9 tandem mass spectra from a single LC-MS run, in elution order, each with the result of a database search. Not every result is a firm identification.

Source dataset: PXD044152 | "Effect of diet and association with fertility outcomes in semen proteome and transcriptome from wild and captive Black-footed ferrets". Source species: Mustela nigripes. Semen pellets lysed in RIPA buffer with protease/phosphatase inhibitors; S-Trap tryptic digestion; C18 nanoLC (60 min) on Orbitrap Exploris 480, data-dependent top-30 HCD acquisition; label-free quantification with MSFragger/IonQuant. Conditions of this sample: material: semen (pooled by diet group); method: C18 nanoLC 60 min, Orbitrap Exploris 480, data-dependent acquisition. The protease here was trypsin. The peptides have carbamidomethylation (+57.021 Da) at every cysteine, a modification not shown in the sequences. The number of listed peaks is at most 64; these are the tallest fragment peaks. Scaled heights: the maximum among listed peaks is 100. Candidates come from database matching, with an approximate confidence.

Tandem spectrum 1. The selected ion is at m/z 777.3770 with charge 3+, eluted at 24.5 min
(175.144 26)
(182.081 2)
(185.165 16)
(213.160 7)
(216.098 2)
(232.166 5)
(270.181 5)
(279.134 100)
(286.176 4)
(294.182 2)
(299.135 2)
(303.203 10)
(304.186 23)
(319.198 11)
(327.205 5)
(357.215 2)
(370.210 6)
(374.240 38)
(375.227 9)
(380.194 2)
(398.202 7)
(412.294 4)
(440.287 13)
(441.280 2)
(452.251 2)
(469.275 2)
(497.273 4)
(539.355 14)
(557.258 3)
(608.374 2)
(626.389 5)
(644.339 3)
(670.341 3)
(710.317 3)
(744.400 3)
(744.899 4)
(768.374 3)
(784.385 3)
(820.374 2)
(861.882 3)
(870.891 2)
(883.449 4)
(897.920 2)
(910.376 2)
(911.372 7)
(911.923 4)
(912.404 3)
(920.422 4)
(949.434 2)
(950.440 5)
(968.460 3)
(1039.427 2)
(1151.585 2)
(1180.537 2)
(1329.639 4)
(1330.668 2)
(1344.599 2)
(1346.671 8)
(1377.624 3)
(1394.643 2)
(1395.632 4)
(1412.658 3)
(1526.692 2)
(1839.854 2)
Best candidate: no confident match

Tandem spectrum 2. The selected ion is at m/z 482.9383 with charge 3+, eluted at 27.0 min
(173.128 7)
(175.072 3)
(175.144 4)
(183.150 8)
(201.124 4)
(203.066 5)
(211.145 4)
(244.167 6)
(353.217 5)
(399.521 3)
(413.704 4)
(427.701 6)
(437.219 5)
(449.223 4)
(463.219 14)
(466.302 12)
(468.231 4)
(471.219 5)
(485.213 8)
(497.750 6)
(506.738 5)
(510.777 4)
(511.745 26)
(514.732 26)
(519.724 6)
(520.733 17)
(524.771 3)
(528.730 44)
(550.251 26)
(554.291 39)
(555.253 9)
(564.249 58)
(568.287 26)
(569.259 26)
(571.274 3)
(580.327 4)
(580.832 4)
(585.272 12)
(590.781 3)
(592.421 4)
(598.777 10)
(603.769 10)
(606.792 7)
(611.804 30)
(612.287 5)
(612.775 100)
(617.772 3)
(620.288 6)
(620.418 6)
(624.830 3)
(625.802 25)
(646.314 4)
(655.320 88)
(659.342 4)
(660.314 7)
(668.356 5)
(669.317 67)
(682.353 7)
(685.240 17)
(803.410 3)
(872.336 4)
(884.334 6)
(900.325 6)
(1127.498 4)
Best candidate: TSVSFLSRPDLPK [outside chance, 35%]
Fragment annotation: 244.167 -> y2 +PK | 580.327 -> y10++ | 580.832 -> y10++ isotope

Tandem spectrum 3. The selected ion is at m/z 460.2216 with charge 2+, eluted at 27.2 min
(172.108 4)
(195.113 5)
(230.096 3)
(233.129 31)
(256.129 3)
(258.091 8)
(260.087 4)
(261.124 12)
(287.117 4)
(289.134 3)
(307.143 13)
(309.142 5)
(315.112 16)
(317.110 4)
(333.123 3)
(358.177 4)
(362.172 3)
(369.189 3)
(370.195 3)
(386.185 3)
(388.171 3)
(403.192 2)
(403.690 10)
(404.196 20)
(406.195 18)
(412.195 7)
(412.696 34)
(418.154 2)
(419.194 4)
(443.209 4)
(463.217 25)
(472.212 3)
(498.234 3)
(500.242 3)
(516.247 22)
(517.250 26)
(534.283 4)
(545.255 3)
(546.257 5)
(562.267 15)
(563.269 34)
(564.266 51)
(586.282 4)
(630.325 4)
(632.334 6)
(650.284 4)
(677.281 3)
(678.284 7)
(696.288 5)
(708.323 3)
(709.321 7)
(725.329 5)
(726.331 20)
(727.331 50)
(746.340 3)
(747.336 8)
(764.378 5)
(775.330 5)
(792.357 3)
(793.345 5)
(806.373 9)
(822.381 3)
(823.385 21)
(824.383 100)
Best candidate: unknown

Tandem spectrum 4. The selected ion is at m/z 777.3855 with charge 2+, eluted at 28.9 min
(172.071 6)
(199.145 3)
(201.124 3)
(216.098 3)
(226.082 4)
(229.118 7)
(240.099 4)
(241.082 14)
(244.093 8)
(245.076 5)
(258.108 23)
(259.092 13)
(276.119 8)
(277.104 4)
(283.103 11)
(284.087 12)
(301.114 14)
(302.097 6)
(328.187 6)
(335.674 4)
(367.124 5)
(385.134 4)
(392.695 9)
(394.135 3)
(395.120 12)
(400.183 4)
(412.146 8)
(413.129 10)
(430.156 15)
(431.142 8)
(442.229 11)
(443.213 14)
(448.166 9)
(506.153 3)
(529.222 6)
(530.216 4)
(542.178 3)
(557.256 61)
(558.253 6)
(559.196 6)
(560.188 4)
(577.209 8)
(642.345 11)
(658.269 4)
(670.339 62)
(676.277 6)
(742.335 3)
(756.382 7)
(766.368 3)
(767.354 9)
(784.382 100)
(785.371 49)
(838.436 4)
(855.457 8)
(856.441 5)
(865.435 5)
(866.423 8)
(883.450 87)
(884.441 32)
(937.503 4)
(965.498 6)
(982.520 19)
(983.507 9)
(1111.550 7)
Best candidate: unidentified

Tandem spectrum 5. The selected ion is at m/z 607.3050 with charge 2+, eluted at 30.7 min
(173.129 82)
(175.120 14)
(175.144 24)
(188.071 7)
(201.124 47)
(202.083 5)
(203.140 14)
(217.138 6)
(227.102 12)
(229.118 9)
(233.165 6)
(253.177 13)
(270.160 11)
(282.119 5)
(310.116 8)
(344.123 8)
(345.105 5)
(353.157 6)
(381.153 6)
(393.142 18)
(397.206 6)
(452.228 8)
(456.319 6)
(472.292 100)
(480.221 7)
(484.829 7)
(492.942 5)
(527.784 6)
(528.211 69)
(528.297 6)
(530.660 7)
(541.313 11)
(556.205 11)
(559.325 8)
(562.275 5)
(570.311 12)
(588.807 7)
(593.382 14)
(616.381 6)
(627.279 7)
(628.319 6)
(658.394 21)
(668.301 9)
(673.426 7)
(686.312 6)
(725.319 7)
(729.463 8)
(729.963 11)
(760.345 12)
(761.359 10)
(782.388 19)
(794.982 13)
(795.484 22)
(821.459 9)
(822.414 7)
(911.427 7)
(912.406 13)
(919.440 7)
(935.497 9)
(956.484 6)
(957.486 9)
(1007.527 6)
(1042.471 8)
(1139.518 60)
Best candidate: GQGSGEVAPEVAL [uncertain, 60%]
Fragment annotation: 203.140 -> y2 +AL | 528.297 -> y5 +PEV | 686.312 -> b8 | 912.406 -> b10 +PE | 668.301 -> b8-H2O

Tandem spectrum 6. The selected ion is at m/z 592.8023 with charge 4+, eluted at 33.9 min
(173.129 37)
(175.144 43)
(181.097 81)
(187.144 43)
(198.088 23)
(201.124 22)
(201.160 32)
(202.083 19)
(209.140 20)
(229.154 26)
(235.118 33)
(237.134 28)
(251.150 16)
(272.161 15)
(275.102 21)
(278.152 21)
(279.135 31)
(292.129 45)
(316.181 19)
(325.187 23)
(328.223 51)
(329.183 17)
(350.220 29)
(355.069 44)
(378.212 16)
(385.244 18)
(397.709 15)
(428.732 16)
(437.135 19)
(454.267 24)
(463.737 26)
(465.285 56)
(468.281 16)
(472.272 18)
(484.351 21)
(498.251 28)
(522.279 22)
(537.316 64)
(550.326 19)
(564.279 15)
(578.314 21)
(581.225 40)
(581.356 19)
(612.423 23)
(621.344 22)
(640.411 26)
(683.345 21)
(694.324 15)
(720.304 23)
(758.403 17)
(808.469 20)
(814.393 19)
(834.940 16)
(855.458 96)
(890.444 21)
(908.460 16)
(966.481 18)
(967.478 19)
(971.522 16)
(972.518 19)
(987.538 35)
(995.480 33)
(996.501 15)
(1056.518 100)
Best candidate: YQVSIHLQDDSVQPHVLMMK [probable, 90%]
Fragment annotation: 278.152 -> y2 +MK | 522.279 -> y4 +LM | 621.344 -> y5 +V | 758.403 -> y6 +H | 855.458 -> y7 +P | 292.129 -> b2 +YQ | 966.481 -> y8-NH3 | 275.102 -> b2-NH3 | 967.478 -> y8-NH3 isotope

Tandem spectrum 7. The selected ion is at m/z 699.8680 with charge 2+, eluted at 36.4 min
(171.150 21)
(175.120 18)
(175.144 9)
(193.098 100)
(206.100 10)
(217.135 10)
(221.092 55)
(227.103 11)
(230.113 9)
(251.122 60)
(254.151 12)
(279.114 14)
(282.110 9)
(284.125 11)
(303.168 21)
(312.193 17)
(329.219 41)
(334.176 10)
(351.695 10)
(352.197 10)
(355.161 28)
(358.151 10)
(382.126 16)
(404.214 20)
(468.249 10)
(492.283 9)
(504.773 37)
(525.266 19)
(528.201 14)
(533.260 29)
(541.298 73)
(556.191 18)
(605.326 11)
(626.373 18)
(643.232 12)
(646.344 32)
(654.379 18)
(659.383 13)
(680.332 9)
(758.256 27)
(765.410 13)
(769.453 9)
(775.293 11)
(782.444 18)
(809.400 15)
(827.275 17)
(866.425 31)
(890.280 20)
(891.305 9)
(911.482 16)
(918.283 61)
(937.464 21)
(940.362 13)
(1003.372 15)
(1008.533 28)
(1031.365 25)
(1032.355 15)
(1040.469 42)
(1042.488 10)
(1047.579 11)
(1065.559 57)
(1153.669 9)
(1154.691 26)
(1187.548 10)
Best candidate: no peptide assigned

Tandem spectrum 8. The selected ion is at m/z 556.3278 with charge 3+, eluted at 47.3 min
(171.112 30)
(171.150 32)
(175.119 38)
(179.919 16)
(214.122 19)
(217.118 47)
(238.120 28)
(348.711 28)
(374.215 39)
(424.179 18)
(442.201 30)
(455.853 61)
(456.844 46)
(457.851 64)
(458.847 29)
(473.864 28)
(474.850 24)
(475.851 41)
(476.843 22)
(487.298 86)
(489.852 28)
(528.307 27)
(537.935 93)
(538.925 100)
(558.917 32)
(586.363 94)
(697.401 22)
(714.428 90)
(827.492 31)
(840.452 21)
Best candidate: VVCLPASLLQVIAQR [probable, 90%]
Fragment annotation: 175.119 -> y1 +R | 374.215 -> y3 +AQ | 487.298 -> y4 +I | 586.363 -> y5 +V | 714.428 -> y6 +Q | 840.452 -> b8 | 697.401 -> y6-NH3 | 171.150 -> a2

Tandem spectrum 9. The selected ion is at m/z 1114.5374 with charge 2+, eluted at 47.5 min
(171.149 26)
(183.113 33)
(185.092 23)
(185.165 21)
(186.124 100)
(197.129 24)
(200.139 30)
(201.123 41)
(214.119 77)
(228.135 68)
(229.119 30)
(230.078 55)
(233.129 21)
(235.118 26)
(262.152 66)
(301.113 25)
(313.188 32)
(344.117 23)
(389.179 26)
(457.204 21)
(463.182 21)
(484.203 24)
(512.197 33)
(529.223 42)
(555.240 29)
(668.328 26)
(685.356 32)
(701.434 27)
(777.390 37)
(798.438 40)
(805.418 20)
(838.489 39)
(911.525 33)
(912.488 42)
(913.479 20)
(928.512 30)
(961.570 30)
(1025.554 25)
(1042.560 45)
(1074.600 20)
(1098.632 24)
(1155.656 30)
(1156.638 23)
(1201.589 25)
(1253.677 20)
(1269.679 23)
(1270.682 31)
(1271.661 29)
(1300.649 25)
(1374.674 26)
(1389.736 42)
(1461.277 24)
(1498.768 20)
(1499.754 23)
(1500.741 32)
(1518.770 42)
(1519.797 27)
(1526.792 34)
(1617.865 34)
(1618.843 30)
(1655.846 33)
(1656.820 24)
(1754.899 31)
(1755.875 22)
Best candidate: no reliable match